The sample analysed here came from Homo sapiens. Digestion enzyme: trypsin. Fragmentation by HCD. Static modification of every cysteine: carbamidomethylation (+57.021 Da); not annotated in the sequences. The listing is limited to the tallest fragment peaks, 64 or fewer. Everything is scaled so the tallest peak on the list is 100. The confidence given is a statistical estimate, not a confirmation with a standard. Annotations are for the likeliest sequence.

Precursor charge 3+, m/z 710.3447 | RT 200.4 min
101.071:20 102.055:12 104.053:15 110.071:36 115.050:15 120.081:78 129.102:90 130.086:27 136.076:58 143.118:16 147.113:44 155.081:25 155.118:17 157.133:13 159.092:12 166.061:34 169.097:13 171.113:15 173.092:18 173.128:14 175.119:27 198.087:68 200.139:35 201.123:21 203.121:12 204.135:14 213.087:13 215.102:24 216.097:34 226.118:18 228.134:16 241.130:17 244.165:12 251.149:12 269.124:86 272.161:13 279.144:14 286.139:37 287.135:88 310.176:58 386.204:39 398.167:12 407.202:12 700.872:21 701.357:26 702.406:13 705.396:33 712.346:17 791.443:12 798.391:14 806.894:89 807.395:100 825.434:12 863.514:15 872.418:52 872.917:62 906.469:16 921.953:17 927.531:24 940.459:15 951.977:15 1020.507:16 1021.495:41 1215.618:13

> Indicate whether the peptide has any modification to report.
Yes. On the peptide: carbamylation on the N-terminus.

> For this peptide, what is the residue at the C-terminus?
Lysine (K)

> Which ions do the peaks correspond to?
{"147.113": "y1 +K", "310.176": "y2 +Y", "712.346": "y6", "825.434": "y7 +I", "940.459": "y8 +D", "1215.618": "y10 +FK", "806.894": "y14^2+", "872.418": "y15^2+ +M", "921.953": "y16^2+ +V", "115.050": "b1 +[+43.0058]-A", "216.097": "b2 +T", "287.135": "b3 +A", "386.204": "b4 +V", "129.102": "y1-H2O", "130.086": "y1-NH3", "798.391": "y14-NH3^2+", "198.087": "b2-H2O", "269.124": "b3-H2O", "143.118": "int. AV-CO", "155.081": "int. TA-H2O", "171.113": "int. AV", "173.092": "int. TA", "173.128": "int. IS-CO", "201.123": "int. IS", "213.087": "int. PD", "272.161": "int. TAV", "398.167": "int. PDGQ", "101.071": "imm Q", "104.053": "imm M", "120.081": "imm F", "136.076": "imm Y", "807.395": "y14^2+ isotope", "872.917": "y15^2+ isotope"}

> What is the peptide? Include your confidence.
* [+43.0058]-ATAVMPDGQFKDISLSDYK [99%]

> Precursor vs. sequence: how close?
Using the theoretical m/z of 710.3455, one obtains an error of -1.1 ppm.

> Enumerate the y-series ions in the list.
y1, y2, y6, y7, y8, y10, y14, y15 and y16.